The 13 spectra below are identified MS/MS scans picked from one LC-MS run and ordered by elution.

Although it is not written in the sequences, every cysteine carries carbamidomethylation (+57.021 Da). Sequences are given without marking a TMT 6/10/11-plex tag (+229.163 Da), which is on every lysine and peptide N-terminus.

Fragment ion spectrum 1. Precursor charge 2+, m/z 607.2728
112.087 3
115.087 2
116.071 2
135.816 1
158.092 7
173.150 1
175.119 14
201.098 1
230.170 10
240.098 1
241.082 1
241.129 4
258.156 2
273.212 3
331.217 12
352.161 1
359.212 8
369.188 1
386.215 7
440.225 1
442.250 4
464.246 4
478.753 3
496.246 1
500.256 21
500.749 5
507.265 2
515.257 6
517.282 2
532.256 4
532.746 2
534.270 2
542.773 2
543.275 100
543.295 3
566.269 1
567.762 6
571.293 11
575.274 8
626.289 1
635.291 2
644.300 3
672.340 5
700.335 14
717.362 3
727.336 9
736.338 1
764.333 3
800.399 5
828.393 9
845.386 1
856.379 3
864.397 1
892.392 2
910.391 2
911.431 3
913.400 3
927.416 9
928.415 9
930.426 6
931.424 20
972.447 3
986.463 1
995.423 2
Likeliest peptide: EM[+15.9949]EEQM[+15.9949]R
Estimated confidence: probable, 90%
Close rivals: nothing close
Chemical formula: C44[13C]4H81N12[15N]O19S2 | Mass error: -0.6 ppm | Observed mass: 1212.531 Da
Annotation: 112.087 is imm R-NH3; 158.092 is y1-NH3; 175.119 is y1; 230.170 is tag ion; 258.156 is y2-CH4SO; 331.217 is a1; 359.212 is b1; 386.215 is y3-CH4SO; 442.250 is b2-CH4SO; 515.257 is y4-CH4SO; 571.293 is b3-CH4SO; 575.274 is precursor-CH4SO^2; 635.291 is b3; 644.300 is y5-CH4SO; 700.335 is b4-CH4SO; 736.338 is a4; 764.333 is b4; 828.393 is b5-CH4SO; 864.397 is a5; 892.392 is b5

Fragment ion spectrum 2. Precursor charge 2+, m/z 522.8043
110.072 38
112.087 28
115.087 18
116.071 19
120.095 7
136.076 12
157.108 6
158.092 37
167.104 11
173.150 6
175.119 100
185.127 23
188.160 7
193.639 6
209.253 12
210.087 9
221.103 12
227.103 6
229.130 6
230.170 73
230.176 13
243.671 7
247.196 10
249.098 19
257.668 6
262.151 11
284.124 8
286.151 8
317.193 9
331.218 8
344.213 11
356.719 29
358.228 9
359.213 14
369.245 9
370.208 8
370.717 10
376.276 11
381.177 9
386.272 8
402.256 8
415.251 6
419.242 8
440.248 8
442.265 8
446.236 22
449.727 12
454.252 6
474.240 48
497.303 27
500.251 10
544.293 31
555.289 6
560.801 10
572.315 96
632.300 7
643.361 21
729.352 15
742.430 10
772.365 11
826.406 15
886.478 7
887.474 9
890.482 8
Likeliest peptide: QGEVVQR
Estimated confidence: confident, 98%
Close rivals: nothing close
Chemical formula: C41[13C]4H78N13[15N]O14 | Mass error: +1.3 ppm | Observed mass: 1043.594 Da
Annotation: 112.087 is imm R-NH3; 157.108 is y1-H2O; 158.092 is y1-NH3; 175.119 is y1; 230.170 is tag ion; 286.151 is y2-NH3; 358.228 is b1; 415.251 is b2; 544.293 is b3; 643.361 is b4; 742.430 is b5

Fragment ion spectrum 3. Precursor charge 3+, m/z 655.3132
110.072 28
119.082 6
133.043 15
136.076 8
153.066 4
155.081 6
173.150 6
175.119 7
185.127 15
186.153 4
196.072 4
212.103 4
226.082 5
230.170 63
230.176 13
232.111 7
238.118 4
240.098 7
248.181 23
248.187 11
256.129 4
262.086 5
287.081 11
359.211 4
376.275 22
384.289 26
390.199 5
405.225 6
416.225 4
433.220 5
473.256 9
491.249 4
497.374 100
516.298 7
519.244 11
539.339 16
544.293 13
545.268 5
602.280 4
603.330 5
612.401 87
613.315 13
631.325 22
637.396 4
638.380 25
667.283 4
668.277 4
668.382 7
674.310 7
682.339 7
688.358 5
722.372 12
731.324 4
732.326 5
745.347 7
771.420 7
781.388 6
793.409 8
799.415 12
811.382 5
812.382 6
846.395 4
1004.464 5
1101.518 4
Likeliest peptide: ENASPAPGTTAEEAM[+15.9949]SR
Estimated confidence: probable, 90%
Close rivals: nothing close
Chemical formula: C76[13C]4H131N22[15N]O32S | Mass error: +1.1 ppm | Observed mass: 1962.918 Da
Annotation: 175.119 is y1; 230.170 is tag ion; 359.211 is b1; 416.225 is y4-CH4SO; 473.256 is b2; 516.298 is a3; 544.293 is b3; 545.268 is y5-CH4SO; 603.330 is a4; 613.315 is b4-H2O; 631.325 is b4; 674.310 is y6-CH4SO; 745.347 is y7-CH4SO; 771.420 is a6; 799.415 is b6; 846.395 is y8-CH4SO; 1004.464 is y10-CH4SO; 1101.518 is y11-CH4SO

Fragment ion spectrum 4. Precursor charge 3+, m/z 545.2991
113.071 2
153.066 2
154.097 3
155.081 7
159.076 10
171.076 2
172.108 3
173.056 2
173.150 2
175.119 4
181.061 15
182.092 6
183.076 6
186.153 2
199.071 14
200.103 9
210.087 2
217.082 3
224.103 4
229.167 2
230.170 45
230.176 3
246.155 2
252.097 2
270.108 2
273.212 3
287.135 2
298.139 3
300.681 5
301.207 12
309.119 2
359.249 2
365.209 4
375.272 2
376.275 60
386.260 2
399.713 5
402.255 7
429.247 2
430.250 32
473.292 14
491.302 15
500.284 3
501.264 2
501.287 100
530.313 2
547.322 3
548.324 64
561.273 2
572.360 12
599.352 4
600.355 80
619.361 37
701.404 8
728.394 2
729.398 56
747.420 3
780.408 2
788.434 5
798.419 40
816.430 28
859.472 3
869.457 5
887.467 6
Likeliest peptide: AEAVESAQAGDK
Estimated confidence: confident, 99%
Close rivals: nothing close
Chemical formula: C63[13C]8H118N16[15N]2O25 | Mass error: +1.8 ppm | Observed mass: 1632.875 Da
Annotation: 159.076 is internal SA; 172.108 is internal AQ-CO; 173.056 is internal GD; 199.071 is internal ES-H2O; 200.103 is internal AQ; 217.082 is internal ES; 230.170 is tag ion; 246.155 is y2^2; 273.212 is a1; 287.135 is internal SAQ; 301.207 is b1; 359.249 is y1-NH3; 365.209 is y5-H2O^2; 376.275 is y1; 402.255 is a2; 430.250 is b2; 473.292 is a3; 491.302 is y2; 501.287 is b3; 530.313 is y3-H2O; 548.324 is y3; 572.360 is a4; 600.355 is b4; 619.361 is y4; 701.404 is a5; 729.398 is b5; 747.420 is y5; 788.434 is a6; 798.419 is b6-H2O; 816.430 is b6; 859.472 is a7; 869.457 is b7-H2O; 887.467 is b7

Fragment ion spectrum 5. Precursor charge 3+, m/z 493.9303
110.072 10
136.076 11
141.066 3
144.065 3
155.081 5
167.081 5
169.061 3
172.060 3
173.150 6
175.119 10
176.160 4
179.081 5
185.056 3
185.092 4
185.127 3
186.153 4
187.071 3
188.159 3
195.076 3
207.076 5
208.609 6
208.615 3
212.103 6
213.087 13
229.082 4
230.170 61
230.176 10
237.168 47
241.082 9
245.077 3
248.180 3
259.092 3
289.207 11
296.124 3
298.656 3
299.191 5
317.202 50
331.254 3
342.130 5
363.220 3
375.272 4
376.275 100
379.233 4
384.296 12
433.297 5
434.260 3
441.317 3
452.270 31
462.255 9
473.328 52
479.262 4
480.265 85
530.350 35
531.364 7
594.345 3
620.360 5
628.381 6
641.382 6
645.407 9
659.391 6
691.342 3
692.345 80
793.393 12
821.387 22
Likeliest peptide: SYPDEEGPK
Estimated confidence: confident, 99%
Close rivals: nothing close
Chemical formula: C60[13C]8H104N12[15N]2O22 | Mass error: +2.2 ppm | Observed mass: 1478.769 Da
Annotation: 136.076 is imm Y; 155.081 is internal GP; 169.061 is internal EG-H2O; 185.092 is internal PD-CO; 187.071 is internal EG; 213.087 is internal PD; 230.170 is tag ion; 237.168 is y2^2; 241.082 is internal EE-H2O; 245.077 is internal DE; 259.092 is internal EE; 289.207 is a1; 317.202 is b1; 342.130 is internal PDE; 376.275 is y1; 452.270 is a2; 462.255 is b2-H2O; 473.328 is y2; 480.265 is b2; 530.350 is y3; 641.382 is y4-H2O; 659.391 is y4; 692.345 is b4; 793.393 is a5; 821.387 is b5

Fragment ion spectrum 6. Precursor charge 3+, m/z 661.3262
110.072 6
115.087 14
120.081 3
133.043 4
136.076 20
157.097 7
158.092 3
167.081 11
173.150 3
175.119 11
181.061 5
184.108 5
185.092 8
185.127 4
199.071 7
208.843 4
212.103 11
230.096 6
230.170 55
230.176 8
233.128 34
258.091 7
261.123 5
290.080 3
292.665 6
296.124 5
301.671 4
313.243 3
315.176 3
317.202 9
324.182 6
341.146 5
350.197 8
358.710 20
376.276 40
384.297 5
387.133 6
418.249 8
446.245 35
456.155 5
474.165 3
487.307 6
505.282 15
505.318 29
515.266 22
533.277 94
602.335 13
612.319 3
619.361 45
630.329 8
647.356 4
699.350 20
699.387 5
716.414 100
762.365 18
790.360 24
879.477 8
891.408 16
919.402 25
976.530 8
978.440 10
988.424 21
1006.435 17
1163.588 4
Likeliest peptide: SESPCESPYPNEK
Estimated confidence: confident, 99%
Close rivals: nothing close
Chemical formula: C79[13C]8H134N18[15N]2O30S | Mass error: +3.2 ppm | Observed mass: 1980.957 Da
Annotation: 133.043 is imm C(cam); 136.076 is imm Y; 157.097 is internal SP-CO; 167.081 is internal SP-H2O; 184.108 is internal PN-CO; 185.092 is internal SP; 212.103 is internal PN; 230.096 is internal PC-CO; 230.170 is tag ion; 233.128 is internal PY-CO; 258.091 is internal PC; 261.123 is internal PY; 290.080 is internal CE; 301.671 is y3-NH3^2; 317.202 is b1; 341.146 is internal PNE; 350.197 is y4-NH3^2; 358.710 is y4^2; 376.276 is y1; 387.133 is internal PCE; 418.249 is a2; 446.245 is b2; 474.165 is internal ESPC; 487.307 is y2-H2O; 505.282 is a3; 505.318 is y2; 515.266 is b3-H2O; 533.277 is b3; 602.335 is y3-NH3; 612.319 is b4-H2O; 619.361 is y3; 630.329 is b4; 699.387 is y4-NH3; 716.414 is y4; 762.365 is a5; 790.360 is b5; 879.477 is y5; 891.408 is a6; 919.402 is b6; 976.530 is y6; 978.440 is a7; 988.424 is b7-H2O; 1006.435 is b7

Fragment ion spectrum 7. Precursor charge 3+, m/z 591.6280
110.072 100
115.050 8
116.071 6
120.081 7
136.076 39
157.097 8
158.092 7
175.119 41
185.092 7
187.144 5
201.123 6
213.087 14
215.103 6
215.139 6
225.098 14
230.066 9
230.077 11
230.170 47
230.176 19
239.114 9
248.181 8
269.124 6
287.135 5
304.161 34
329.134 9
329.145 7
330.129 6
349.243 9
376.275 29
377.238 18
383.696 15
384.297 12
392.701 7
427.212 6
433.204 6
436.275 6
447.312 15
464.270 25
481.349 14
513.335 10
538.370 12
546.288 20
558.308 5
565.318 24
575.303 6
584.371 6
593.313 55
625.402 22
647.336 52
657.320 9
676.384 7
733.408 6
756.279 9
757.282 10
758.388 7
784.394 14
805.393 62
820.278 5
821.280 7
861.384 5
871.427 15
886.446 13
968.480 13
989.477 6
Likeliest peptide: FSEPDPSHTLEER
Estimated confidence: confident, 99%
Close rivals: nothing close
Chemical formula: C74[13C]4H118N19[15N]O27 | Mass error: +2.4 ppm | Observed mass: 1771.862 Da
Annotation: 110.072 is imm H; 120.081 is imm F; 157.097 is internal PS-CO; 158.092 is y1-NH3; 175.119 is y1; 185.092 is internal PS; 187.144 is internal TL-CO; 213.087 is internal PD; 215.139 is internal TL; 225.098 is internal SH; 230.170 is tag ion; 239.114 is internal HT; 287.135 is y2-NH3; 304.161 is y2; 349.243 is a1; 377.238 is b1; 383.696 is y6-H2O^2; 392.701 is y6^2; 427.212 is y7-H2O^2; 433.204 is y3; 436.275 is a2; 464.270 is b2; 546.288 is y4; 565.318 is a3; 575.303 is b3-H2O; 593.313 is b3; 647.336 is y5; 784.394 is y6; 805.393 is b5; 871.427 is y7; 968.480 is y8; 989.477 is b7

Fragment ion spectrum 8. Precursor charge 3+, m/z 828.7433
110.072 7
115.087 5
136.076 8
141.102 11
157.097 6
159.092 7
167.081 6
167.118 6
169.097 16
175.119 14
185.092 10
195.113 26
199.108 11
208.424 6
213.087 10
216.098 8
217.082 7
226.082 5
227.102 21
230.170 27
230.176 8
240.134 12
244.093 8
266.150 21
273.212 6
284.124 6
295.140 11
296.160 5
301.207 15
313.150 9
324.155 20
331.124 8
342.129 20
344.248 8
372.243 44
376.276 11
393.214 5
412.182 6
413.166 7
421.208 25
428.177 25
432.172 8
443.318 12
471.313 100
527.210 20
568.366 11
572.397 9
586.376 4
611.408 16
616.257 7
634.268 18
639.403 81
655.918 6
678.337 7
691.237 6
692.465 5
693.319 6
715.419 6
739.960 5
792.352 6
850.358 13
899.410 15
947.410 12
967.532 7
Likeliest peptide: AAVPAPPPEPEGQDPPAPSQDTS
Estimated confidence: probable, 90%
Close rivals: nothing close
Chemical formula: C105[13C]4H167N26[15N]O39 | Mass error: +2.5 ppm | Observed mass: 2483.208 Da
Annotation: 230.170 is tag ion; 266.150 is internal PAP; 273.212 is a1; 284.124 is internal PEG; 295.140 is internal PSQ-H2O; 301.207 is b1; 313.150 is internal PSQ; 324.155 is internal PPE; 331.124 is internal SQD; 344.248 is a2; 372.243 is b2; 412.182 is internal PEGQ; 413.166 is internal EPEG; 421.208 is internal PPPE; 428.177 is internal PSQD; 432.172 is y4-H2O; 443.318 is a3; 471.313 is b3; 527.210 is internal PEGQD; 568.366 is b4; 611.408 is a5; 616.257 is y6-H2O; 634.268 is y6; 639.403 is b5; 899.410 is y9

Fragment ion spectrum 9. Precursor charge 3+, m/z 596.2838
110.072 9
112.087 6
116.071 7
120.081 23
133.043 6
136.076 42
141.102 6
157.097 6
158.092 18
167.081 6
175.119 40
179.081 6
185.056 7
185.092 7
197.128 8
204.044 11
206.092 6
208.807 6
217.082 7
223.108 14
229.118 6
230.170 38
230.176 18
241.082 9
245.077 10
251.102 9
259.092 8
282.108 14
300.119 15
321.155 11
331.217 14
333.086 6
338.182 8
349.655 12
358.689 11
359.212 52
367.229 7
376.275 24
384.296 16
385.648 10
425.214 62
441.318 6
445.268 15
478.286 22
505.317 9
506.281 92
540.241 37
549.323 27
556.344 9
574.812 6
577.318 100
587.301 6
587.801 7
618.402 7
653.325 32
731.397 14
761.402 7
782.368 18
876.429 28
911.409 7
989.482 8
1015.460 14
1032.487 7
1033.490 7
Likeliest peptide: EFAPSDEELDSYR
Estimated confidence: confident, 99%
Close rivals: nothing close
Chemical formula: C75[13C]4H116N17[15N]O29 | Mass error: +2.0 ppm | Observed mass: 1785.830 Da
Annotation: 112.087 is imm R-NH3; 120.081 is imm F; 136.076 is imm Y; 157.097 is internal PS-CO; 158.092 is y1-NH3; 167.081 is internal PS-H2O; 175.119 is y1; 185.092 is internal PS; 217.082 is internal DE-CO; 223.108 is internal SY-CO; 229.118 is internal LD; 230.170 is tag ion; 241.082 is internal EE-H2O; 245.077 is internal DE; 251.102 is internal SY; 259.092 is internal EE; 282.108 is internal PSD-H2O; 300.119 is internal PSD; 321.155 is y2-NH3; 331.217 is a1; 338.182 is y2; 359.212 is b1; 425.214 is y3; 478.286 is a2; 506.281 is b2; 540.241 is y4; 549.323 is a3; 577.318 is b3; 653.325 is y5; 761.402 is b5; 782.368 is y6; 876.429 is b6; 911.409 is y7

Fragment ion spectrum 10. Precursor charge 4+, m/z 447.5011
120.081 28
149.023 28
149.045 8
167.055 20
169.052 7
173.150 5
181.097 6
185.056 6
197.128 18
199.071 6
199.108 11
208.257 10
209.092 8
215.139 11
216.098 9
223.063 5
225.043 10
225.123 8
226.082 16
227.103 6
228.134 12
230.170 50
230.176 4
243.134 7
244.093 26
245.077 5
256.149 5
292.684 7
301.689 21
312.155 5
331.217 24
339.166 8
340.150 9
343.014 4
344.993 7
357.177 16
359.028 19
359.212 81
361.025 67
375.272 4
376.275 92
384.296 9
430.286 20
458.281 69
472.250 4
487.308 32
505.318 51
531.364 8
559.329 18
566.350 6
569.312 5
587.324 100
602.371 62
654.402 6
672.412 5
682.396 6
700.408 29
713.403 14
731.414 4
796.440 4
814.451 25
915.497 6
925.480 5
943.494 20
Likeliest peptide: EVELNELEPEK
Estimated confidence: confident, 99%
Close rivals: nothing close
Chemical formula: C73[13C]8H133N15[15N]2O27 | Mass error: -0.7 ppm | Observed mass: 1785.975 Da
Annotation: 199.108 is internal EP-CO; 209.092 is internal EP-H2O; 215.139 is internal EL-CO; 216.098 is internal NE-CO; 225.123 is internal EL-H2O; 226.082 is internal NE-H2O; 227.103 is internal EP; 228.134 is internal LN; 230.170 is tag ion; 243.134 is internal EL; 244.093 is internal NE; 292.684 is y3-H2O^2; 301.689 is y3^2; 331.217 is a1; 339.166 is internal ELN-H2O; 357.177 is internal ELN; 359.212 is b1; 376.275 is y1; 430.286 is a2; 458.281 is b2; 487.308 is y2-H2O; 505.318 is y2; 559.329 is a3; 569.312 is b3-H2O; 587.324 is b3; 602.371 is y3; 672.412 is a4; 682.396 is b4-H2O; 700.408 is b4; 713.403 is y4-H2O; 731.414 is y4; 796.440 is b5-H2O; 814.451 is b5; 915.497 is a6; 925.480 is b6-H2O; 943.494 is b6

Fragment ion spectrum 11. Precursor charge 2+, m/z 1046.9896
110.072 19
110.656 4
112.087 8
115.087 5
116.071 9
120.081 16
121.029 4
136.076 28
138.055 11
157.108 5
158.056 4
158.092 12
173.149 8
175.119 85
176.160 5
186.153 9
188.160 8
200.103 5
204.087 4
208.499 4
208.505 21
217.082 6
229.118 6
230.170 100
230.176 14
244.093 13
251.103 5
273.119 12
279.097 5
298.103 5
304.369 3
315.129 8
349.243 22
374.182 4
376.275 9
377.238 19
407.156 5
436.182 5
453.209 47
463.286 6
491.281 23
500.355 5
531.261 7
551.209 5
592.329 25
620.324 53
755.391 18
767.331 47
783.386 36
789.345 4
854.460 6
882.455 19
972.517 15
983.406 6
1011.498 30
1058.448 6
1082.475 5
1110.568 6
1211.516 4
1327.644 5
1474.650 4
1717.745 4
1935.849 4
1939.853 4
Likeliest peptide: FNEYVEVTDAQDYDR
Estimated confidence: confident, 99%
Close rivals: nothing close
Chemical formula: C89[13C]4H134N21[15N]O33 | Mass error: +2.8 ppm | Observed mass: 2091.965 Da
Annotation: 112.087 is imm R-NH3; 120.081 is imm F; 136.076 is imm Y; 157.108 is y1-H2O; 158.092 is y1-NH3; 175.119 is y1; 200.103 is internal AQ; 217.082 is internal TD; 229.118 is internal VE; 230.170 is tag ion; 244.093 is internal NE; 251.103 is internal DY-CO; 273.119 is y2-NH3; 279.097 is internal DY; 315.129 is internal DAQ; 349.243 is a1; 377.238 is b1; 407.156 is internal NEY; 436.182 is y3-NH3; 453.209 is y3; 463.286 is a2; 491.281 is b2; 551.209 is y4-NH3; 592.329 is a3; 620.324 is b3; 755.391 is a4; 767.331 is y6; 783.386 is b4; 854.460 is a5; 882.455 is b5; 983.406 is y8; 1011.498 is b6; 1082.475 is y9; 1110.568 is b7; 1211.516 is y10

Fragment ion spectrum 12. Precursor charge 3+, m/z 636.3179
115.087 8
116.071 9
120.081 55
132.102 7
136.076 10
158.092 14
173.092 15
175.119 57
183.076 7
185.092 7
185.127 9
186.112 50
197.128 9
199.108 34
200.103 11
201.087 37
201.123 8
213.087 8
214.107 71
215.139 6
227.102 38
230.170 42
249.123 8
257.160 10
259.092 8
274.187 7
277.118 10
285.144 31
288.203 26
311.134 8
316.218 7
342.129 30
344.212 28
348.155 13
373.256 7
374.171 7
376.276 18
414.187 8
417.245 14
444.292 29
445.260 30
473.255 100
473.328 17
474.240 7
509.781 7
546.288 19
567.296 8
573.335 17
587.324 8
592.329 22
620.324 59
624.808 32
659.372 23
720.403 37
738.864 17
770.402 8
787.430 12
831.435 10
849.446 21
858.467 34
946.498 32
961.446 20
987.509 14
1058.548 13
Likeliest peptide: NEFPEDPEFEAVVR
Estimated confidence: confident, 99%
Close rivals: nothing close
Chemical formula: C83[13C]4H128N19[15N]O28 | Mass error: +0.4 ppm | Observed mass: 1905.932 Da
Annotation: 120.081 is imm F; 158.092 is y1-NH3; 173.092 is internal EA-CO; 175.119 is y1; 183.076 is internal EA-H2O; 185.092 is internal DP-CO; 199.108 is internal PE-CO; 201.087 is internal EA; 213.087 is internal DP; 227.102 is internal PE; 230.170 is tag ion; 249.123 is internal EF-CO; 257.160 is y2-NH3; 274.187 is y2; 277.118 is internal EF; 316.218 is a1; 342.129 is internal PED; 344.212 is b1; 348.155 is internal FEA; 373.256 is y3; 374.171 is internal EFP; 444.292 is y4; 445.260 is a2; 473.255 is b2; 573.335 is y5; 592.329 is a3; 620.324 is b3; 720.403 is y6; 831.435 is y7-H2O; 849.446 is y7; 946.498 is y8; 961.446 is b6

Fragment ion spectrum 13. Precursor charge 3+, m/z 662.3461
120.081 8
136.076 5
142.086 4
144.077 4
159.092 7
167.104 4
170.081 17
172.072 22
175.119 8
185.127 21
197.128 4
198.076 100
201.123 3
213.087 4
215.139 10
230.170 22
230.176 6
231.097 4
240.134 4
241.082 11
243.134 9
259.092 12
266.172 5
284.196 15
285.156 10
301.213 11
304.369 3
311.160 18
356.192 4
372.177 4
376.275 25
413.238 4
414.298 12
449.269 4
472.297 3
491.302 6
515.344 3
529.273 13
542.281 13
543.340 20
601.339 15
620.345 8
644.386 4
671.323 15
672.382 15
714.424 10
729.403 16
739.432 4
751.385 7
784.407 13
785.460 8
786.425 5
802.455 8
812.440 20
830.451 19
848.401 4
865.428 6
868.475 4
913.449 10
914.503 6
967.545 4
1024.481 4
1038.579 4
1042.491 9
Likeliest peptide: ELELAELDQWPQER
Estimated confidence: probable, 90%
Close rivals: nothing close
Chemical formula: C85[13C]4H138N21[15N]O29 | Mass error: +3.0 ppm | Observed mass: 1984.016 Da
Annotation: 159.092 is imm W; 175.119 is y1; 230.170 is tag ion; 472.297 is b2; 529.273 is y4; 601.339 is b3; 714.424 is b4; 785.460 is b5; 914.503 is b6

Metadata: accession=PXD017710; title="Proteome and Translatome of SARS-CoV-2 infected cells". The specimen is from Homo sapiens. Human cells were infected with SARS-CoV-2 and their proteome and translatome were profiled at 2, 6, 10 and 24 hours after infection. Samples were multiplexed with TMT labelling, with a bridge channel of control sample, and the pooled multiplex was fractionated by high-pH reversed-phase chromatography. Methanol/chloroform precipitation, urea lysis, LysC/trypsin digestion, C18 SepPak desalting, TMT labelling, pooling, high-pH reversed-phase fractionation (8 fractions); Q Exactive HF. The sample: run type: fraction series; material: cells; fraction: 1. The protease here was trypsin. MS instrument: Q Exactive HF | fragmentation: HCD.